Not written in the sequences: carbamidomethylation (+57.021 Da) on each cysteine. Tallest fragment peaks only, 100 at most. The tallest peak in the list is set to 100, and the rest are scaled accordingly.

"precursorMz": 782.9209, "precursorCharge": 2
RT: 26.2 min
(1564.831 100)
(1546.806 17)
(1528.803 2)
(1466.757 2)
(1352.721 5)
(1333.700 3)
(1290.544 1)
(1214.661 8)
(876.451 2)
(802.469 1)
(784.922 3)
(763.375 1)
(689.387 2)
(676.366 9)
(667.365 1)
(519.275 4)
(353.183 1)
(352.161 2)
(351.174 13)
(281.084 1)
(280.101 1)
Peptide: VNHPSQ[Deamidated]VLAVGDTVK (85%); other (15%)
Mods: deamidation on Q6
Elemental formula: C68H113N19O23
Theoretical neutral mass: 1563.8257 Da
Precursor mass error: +1.0 ppm
Explained intensity: 80%
Backbone bonds with an ion: 5 of 14
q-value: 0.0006
Protein: 30S ribosomal protein S1 (CCNA_03702, A0A0H3CCW5)
Organism: Caulobacter vibrioides
Measured neutral mass: 1563.827 Da
Order not shown by the fragments: V1-N2, P4-V7, A9-V10, G11-K15
Fragment assignments:
351.174  b3
519.275  y5
667.365  y13-H2O 2+
676.366  y13 2+
689.387  y7
763.375  b7
802.469  y8
876.451  b8
1214.661  y12
1333.700  y13-H2O
1564.831  p

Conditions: The sample comes from Caulobacter vibrioides NA1000. Proteins were cut into peptides with trypsin. Acquisition was done on timsTOF Pro.